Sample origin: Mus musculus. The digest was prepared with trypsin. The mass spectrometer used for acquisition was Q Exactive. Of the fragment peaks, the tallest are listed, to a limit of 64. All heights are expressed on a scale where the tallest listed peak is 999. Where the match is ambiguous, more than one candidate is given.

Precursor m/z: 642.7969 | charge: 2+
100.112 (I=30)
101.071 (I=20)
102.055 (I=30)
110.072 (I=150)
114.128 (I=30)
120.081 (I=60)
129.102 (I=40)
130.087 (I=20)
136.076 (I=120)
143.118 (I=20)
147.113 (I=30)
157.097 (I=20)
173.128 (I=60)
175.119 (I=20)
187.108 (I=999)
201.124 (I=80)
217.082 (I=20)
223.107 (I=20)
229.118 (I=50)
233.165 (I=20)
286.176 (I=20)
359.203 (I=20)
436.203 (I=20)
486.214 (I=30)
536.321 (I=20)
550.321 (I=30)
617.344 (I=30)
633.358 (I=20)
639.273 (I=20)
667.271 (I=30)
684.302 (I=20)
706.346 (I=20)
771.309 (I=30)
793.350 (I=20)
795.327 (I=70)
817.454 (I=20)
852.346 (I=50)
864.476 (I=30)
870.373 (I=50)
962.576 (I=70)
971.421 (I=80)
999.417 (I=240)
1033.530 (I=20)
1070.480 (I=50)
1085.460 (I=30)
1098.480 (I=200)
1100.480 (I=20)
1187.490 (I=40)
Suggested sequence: VEADDHQGFVPA (confidence 0.99)
Elemental formula: C56H81N15O20; Precursor error: +0.8 ppm; Backbone bonds with an ion: 6 of 11; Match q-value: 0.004; From protein: Spectrin alpha chain, erythrocytic 1 (Spta1, P08032); Organism: Mus musculus
Peak identities:
| m/z | ion |
|---|---|
| 187.108 | y2 |
| 999.417 | b9 |
| 1098.480 | b10 |
| 110.072 | imm H |
| 201.124 | a2 |
| 971.421 | a9 |
| 795.327 | b7 |
| 120.081 | imm F |
| 229.118 | b2 |
| 852.346 | b8 |
| 102.055 | imm E |
| 667.271 | b6 |
| 101.071 | imm Q |
| 286.176 | y3 |
| 639.273 | a6 |